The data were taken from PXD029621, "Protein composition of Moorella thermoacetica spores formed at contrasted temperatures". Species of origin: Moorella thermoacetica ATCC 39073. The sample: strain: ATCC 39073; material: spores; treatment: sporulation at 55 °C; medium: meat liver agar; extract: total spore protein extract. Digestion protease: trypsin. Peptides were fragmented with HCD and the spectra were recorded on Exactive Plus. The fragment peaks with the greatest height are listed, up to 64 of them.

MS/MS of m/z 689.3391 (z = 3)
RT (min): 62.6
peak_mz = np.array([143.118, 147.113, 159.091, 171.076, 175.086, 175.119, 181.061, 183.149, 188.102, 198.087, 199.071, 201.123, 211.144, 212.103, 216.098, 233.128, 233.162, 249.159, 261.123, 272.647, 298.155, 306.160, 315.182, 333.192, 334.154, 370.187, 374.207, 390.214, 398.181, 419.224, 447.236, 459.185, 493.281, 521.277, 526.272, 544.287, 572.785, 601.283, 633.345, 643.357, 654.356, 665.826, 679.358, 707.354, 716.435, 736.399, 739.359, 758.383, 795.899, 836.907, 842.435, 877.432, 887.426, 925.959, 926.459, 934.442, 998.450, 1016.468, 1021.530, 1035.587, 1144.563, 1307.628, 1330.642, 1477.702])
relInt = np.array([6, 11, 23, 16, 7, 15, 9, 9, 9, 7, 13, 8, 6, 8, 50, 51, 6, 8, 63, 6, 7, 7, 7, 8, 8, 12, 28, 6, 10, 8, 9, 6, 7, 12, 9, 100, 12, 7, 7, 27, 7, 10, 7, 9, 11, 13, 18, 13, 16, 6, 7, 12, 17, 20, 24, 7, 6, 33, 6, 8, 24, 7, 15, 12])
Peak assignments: {"y1": 147.113, "y2": 333.192, "y3": 390.214, "y4": 447.236, "y5": 544.287, "y5^2+": 272.647, "y6": 643.357, "y7": 758.383, "y8": 887.426, "y9": 1016.468, "y10": 1144.563, "y10^2+": 572.785, "y11": 1330.642, "y11^2+": 665.826, "y12": 1477.702, "y12^2+": 739.359, "y13^2+": 795.899, "y14^2+": 877.432, "y15^2+": 925.959, "b2": 216.098, "y2-18": 315.182, "y9-18": 998.450, "b2-18": 198.087, "b2-17": 199.071, "b4-17": 459.185, "a2": 188.102, "int NP": 212.103, "int PY-28": 233.128, "int PY": 261.123, "int FW-28": 306.160, "int FW": 334.154, "int PYI": 374.207, "int PGGW": 398.181, "int PYIF": 521.277, "int PYIFW": 707.354, "imm(W)": 159.091, "y15^2+ isotope": 926.459}
Best candidate: TNPYIFWKEEDVPGGWK - 0.99
Formula: C99H136N22O27
Theoretical neutral mass: 2064.9945 Da
Precursor mass error: +0.5 ppm
Matched intensity: 76%
Neutral mass: 2064.995 Da